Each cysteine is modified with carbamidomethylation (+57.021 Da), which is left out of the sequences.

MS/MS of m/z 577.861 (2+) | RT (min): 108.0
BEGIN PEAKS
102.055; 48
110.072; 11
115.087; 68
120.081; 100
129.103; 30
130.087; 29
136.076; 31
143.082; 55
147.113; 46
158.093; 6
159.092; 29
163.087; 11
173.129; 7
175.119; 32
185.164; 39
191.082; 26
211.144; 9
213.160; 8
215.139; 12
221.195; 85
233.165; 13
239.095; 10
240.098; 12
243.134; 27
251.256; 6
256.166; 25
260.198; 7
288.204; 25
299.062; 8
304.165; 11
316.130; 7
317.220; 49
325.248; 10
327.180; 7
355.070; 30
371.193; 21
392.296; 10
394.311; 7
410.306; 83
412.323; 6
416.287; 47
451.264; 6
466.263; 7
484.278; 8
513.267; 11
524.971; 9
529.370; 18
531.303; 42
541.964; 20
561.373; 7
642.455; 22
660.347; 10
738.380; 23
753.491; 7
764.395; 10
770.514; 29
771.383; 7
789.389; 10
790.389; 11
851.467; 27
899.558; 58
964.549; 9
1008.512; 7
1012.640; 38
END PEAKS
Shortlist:
- [+43.0058]-VIEQLLVGLK: 99%
Chemical formula: C53H95N13O15 | Calculated monoisotopic mass: 1153.7071 Da | Source protein: Tubulin-specific chaperone D (TBCD, Q9BTW9) | Residues: 361-370 | Measured neutral mass: 1153.707 Da | Stretches of unproven order: none
Annotated peaks:
147.113: y1
260.198: y2
317.220: y3
416.287: y4
529.370: y5
642.455: y6
770.514: y7
899.558: y8
1012.640: y9
143.082: b1
256.166: b2
513.267: b4
129.103: y1-H2O
130.087: y1-NH3
753.491: y7-NH3
115.087: a1
371.193: internal IEQ
484.278: internal IEQL
102.055: imm(E)

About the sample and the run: The sample was taken from Homo sapiens. Conditions of this sample: material: kidney tissue; method: LC-MS/MS, Q Exactive HF. The peptides result from digestion with trypsin. Fragmentation technique: HCD.